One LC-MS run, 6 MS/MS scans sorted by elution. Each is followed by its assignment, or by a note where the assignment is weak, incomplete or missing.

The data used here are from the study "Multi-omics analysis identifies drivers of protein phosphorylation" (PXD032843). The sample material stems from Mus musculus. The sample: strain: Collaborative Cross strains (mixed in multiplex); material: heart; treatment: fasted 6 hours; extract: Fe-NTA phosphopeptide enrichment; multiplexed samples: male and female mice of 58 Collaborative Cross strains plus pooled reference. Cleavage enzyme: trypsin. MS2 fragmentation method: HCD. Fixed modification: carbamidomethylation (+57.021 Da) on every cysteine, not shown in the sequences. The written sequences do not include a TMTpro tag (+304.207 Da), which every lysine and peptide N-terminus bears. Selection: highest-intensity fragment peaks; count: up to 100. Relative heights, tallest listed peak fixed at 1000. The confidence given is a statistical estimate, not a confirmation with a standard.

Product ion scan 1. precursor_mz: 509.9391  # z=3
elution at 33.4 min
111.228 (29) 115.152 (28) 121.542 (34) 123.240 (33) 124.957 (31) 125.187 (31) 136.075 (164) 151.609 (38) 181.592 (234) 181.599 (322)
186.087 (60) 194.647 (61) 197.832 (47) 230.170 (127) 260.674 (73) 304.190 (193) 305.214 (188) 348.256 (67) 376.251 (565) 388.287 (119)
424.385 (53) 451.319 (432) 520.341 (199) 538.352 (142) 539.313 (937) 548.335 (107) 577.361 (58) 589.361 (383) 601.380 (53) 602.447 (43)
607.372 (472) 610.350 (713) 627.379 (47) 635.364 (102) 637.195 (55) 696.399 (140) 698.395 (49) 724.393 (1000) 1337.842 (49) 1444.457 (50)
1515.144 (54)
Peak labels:
136.075 Y immonium
186.087 int. AN
260.674 y2-H2O 2+
304.190 y3-H3PO4 2+
305.214 tag ion
348.256 a1
376.251 b1
451.319 y1
520.341 y2-H2O
538.352 y2
539.313 b2
607.372 y3-H3PO4
610.350 b3
696.399 a4
724.393 b4
ID: AYANVS(+79.97)SK
Confidence in the match: 55%
Not ruled out: AYANVSS(+79.97)K - 40%
The doubt is over which residue is modified.

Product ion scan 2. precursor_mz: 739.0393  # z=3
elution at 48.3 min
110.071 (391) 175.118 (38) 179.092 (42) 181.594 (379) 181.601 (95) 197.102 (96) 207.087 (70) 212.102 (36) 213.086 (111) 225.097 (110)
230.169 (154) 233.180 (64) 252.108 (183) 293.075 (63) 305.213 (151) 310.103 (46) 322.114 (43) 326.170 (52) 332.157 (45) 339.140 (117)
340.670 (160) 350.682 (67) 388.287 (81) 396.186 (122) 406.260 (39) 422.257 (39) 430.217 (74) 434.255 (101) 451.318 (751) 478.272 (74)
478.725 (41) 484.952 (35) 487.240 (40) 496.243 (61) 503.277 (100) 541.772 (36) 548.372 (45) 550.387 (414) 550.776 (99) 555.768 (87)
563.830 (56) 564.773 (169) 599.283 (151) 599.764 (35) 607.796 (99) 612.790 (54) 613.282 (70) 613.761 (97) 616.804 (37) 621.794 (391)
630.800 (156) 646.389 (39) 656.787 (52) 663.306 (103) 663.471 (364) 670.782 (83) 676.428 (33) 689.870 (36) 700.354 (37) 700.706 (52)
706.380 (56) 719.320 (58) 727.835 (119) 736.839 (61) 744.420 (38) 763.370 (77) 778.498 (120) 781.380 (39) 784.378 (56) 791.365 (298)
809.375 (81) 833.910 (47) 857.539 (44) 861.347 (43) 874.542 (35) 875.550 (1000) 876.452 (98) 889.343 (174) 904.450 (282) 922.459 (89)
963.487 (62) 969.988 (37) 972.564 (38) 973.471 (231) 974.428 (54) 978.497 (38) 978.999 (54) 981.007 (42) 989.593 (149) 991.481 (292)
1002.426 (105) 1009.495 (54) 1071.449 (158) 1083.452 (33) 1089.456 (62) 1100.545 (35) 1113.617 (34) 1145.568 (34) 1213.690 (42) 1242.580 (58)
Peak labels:
110.071 H immonium
197.102 int. SH-CO
207.087 int. SH-H2O
212.102 int. NP
213.086 int. PD
225.097 int. SH
252.108 int. HN
305.213 tag ion
326.170 int. PDI
339.140 int. SHN
406.260 a1
434.255 b1
451.318 y1
503.277 b2-H3PO4
550.387 y2
563.830 y7 2+
564.773 b7-H3PO4 2+
613.761 b7 2+
621.794 b8-H3PO4 2+
663.306 b3-H3PO4
663.471 y3
670.782 b8 2+
706.380 precursor-H3PO4 3+
727.835 b10-H3PO4 2+
778.498 y4
784.378 b11-H3PO4 2+
791.365 b4-H3PO4
833.910 b12-H3PO4 2+
857.539 y5-H2O
861.347 a4
875.550 y5
889.343 b4
904.450 b5-H3PO4
972.564 y6-NH3
974.428 a5
989.593 y6
991.481 b6-H3PO4
1002.426 b5
1071.449 b6-H2O
1089.456 b6
1213.690 y8
1242.580 b8-H3PO4
ID: ES(+79.97)CQISHNPDIVK
Confidence in the match: 99%
Cleavages seen: 10 of 12
Order not shown by the fragments: S2-Q4

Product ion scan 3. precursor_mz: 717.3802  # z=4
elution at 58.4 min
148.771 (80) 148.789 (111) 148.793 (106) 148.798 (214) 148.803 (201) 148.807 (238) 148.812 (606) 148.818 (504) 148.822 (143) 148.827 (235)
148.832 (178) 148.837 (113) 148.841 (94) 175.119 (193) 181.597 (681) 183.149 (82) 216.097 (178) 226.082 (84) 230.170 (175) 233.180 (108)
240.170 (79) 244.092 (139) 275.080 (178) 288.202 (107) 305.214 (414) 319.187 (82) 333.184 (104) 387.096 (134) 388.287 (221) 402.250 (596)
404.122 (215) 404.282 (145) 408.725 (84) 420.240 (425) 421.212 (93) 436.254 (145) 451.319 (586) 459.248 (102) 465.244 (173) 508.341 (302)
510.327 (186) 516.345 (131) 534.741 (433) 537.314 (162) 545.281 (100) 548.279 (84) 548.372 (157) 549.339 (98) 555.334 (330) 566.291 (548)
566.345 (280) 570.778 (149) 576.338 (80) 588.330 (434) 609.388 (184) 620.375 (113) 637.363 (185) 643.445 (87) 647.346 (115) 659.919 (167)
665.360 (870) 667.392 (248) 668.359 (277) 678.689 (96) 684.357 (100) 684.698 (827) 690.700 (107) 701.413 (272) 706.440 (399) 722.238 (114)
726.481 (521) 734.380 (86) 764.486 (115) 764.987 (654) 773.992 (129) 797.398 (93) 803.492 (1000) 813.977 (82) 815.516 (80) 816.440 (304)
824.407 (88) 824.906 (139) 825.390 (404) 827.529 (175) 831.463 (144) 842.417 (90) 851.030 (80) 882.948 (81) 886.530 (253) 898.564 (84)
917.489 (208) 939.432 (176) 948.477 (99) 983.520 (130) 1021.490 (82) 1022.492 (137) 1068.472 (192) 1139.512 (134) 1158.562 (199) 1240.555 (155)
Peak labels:
305.214 tag ion
402.250 y5 2+
404.122 int. CNE
451.319 y1
465.244 b1
508.341 y2
548.279 b2-H2O
566.291 b2
609.388 y3
637.363 a3
643.445 int. PIK
647.346 b3-H2O
659.919 y7-H3PO4 2+
665.360 b3
706.440 y4
764.987 y9-H3PO4 2+
797.398 a4
803.492 y5
813.977 y9 2+
815.516 y10-H3PO4 2+
825.390 b4
851.030 y11-H3PO4 2+
886.530 y6-H3PO4
939.432 b5
983.520 b12-H3PO4 2+
1068.472 b6
1139.512 b7
1240.555 b8
ID: CTVCNEATPIKT(+79.97)PPTGK
Confidence in the match: 99%
Cleavages seen: 13 of 16
Order not shown by the fragments: P9-T12

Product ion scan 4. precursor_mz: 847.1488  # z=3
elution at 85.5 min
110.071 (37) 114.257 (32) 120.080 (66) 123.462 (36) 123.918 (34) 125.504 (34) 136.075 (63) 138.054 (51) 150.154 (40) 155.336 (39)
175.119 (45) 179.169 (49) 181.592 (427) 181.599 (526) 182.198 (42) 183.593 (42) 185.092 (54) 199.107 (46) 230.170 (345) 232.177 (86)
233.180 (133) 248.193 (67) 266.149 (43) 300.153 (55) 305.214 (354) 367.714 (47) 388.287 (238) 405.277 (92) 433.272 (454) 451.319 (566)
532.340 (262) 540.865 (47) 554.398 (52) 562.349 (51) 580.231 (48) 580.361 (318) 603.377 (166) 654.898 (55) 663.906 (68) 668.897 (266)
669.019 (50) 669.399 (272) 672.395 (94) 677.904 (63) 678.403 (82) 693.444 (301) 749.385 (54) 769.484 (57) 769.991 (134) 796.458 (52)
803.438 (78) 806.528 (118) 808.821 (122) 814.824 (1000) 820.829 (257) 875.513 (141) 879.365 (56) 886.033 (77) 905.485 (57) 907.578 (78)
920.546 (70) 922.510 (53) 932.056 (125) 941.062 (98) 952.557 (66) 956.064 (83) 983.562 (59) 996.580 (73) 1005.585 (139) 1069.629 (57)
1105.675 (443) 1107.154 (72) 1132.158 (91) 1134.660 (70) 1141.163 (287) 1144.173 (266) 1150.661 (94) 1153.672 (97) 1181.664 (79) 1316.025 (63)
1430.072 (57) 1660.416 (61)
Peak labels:
300.153 int. PTT
305.214 tag ion
405.277 a1
433.272 b1
451.319 y1
532.340 b2
562.349 y2-H2O
580.361 y2
603.377 b3
668.897 b7-H3PO4 2+
669.399 b7-H3PO4 2+ 13C
672.395 b4-H3PO4
693.444 y3
803.438 b5-H3PO4
806.528 y4
907.578 y5
1105.675 y7
ID: QVAS(+79.97)MTKPTTIIEK
Confidence in the match: 95%
Cleavages seen: 9 of 13
Order not shown by the fragments: S4-K7, P8-T9

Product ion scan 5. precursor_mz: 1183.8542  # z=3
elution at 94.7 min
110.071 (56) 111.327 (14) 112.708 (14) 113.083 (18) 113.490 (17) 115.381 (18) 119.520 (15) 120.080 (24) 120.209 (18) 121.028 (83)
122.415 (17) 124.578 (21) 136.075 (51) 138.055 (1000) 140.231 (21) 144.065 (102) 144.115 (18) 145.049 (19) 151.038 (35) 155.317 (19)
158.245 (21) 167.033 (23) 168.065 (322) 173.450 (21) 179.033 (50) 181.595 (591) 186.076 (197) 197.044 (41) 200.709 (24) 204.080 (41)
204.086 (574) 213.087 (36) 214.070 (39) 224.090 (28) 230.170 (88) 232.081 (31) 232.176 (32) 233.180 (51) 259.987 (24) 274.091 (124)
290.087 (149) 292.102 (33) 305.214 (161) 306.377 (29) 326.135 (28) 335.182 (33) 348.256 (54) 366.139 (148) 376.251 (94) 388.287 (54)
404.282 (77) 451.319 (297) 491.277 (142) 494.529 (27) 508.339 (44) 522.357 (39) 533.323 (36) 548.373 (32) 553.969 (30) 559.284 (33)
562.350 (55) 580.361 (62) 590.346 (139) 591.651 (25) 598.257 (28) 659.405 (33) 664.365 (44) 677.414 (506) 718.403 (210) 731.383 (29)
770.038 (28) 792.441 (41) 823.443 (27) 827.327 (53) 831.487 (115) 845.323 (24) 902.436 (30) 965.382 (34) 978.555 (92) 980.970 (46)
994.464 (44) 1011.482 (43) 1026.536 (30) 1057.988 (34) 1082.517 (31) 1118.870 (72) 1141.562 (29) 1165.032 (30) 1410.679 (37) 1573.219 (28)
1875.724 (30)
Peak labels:
110.071 H immonium
120.080 F immonium
136.075 Y immonium
305.214 tag ion
348.256 a1
376.251 b1
451.319 y1
491.277 b2
562.350 a3
580.361 y2
590.346 b3
659.405 y3-H2O
677.414 y3
718.403 b4
792.441 y4
831.487 b5
978.555 b6
994.464 b15-H3PO4 2+
1026.536 y6
1141.562 y7
1410.679 b10
ID: ADVQLFMADDAYS(+79.97)HHS(+79.97)GVDYADPEK
Confidence in the match: 85%
Not ruled out: ADVQLFMADDAY(+79.97)SHHS(+79.97)GVDYADPEK - 5%
The doubt is over which residue is modified.
Cleavages seen: 13 of 24
Order not shown by the fragments: M7-D10, A11-V18, Y20-A21

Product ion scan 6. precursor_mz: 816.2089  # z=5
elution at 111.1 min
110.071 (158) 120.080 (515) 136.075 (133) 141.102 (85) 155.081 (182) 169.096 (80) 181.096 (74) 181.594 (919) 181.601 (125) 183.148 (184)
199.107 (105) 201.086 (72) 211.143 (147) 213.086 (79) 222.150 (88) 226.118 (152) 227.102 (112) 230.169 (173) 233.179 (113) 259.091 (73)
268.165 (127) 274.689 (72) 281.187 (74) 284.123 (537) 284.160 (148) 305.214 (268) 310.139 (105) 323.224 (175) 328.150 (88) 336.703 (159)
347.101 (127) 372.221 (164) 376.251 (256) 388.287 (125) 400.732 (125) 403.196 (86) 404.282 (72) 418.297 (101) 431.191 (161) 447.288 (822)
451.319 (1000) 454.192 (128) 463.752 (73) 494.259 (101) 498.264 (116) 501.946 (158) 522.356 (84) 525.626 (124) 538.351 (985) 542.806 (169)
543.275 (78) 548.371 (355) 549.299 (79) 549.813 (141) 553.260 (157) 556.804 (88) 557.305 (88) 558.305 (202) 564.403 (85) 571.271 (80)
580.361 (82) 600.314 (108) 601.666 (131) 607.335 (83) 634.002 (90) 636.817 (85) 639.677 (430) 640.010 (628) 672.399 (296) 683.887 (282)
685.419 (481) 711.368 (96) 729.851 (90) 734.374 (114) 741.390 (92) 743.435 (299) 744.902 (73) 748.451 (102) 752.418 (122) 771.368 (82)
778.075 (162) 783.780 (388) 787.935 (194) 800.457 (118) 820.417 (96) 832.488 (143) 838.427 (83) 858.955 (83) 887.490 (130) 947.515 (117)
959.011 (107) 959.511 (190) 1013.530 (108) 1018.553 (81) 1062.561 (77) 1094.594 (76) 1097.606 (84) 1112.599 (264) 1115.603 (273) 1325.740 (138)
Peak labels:
120.080 F immonium
268.165 int. PGL
284.123 int. PAD
284.160 int. SVP
305.214 tag ion
310.139 int. PTE-H2O
328.150 int. PTE
347.101 int. CGE
376.251 b1
431.191 int. PADF
447.288 b2
451.319 y1
494.259 int. PLPAD
538.351 y2
549.299 y7-H2O 2+
558.305 y7 2+
571.271 int. PTEGSV
672.399 b4
685.419 y3
743.435 b5
800.457 b6
832.488 y4
887.490 b7
947.515 y5
1013.530 b9-H3PO4
1018.553 y6
1112.599 b10-H3PO4
1115.603 y7
1325.740 y9
ID: AAPQAGSGS(+79.97)VCGETASVPGLPTEGSVPLPADFFSK
Confidence in the match: 60%
Not ruled out: AAPQAGS(+79.97)GSVCGETASVPGLPTEGSVPLPADFFSK - 25%
The doubt is over which residue is modified.